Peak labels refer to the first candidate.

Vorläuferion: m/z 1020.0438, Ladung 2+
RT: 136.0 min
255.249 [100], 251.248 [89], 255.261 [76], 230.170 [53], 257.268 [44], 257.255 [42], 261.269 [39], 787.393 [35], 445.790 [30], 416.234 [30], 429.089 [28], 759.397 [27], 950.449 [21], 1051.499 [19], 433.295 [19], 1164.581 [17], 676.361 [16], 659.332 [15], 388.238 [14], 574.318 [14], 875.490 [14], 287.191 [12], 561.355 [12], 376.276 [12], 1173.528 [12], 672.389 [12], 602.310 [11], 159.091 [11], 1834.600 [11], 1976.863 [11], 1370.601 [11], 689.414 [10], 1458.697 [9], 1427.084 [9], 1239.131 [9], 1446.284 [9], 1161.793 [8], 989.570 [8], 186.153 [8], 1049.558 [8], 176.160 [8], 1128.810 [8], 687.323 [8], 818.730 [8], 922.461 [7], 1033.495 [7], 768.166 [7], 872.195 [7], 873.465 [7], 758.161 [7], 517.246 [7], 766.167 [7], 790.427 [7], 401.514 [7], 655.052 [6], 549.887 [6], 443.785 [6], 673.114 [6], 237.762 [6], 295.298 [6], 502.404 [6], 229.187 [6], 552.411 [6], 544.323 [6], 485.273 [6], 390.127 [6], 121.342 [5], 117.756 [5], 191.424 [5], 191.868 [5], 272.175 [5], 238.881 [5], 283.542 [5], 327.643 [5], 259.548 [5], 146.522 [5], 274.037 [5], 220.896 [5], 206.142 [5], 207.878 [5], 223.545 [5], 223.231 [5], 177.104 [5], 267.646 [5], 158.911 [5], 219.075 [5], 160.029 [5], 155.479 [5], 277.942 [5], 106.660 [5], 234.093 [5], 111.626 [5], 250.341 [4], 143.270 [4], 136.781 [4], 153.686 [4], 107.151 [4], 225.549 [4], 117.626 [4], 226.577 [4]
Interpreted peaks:
mz,ion
376.28,y1 +K(+229.16)
433.30,y2 +G
561.36,y3 +Q
689.41,y4 +Q
875.49,y5 +W
287.19,b1 +(+229.16)-G
416.23,b2 +E
602.31,b3 +W
659.33,b4 +G
787.39,b5 +Q
950.45,b6 +Y
1051.50,b7 +T
1164.58,b8 +L
544.32,y3-NH3
672.39,y4-NH3
1033.50,b7-H2O
388.24,a2
574.32,a3
759.40,a5
922.46,a6
159.09,imm(W)
230.17,cleaved tag
Top hit: (+229.16)-GEWGQYTLWQQGK(+229.16) (prob. 0.99)
Modified residues: a TMT 6/10/11-plex tag on the N-terminus and a TMT 6/10/11-plex tag on K13; Mass error: +2.6 ppm; Intensity explained: 30%; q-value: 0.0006

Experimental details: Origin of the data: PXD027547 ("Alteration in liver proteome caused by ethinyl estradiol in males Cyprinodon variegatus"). The sample material stems from Cyprinodon variegatus. Conditions of this sample: run type: fraction series; material: liver; sex: male; TMT mix: 5 ethinyl estradiol 100 ng/L pools and 5 solvent control (DMSO) pools; time: 7 days exposure. Enzyme: trypsin. The instrument in this experiment was LTQ Orbitrap Elite.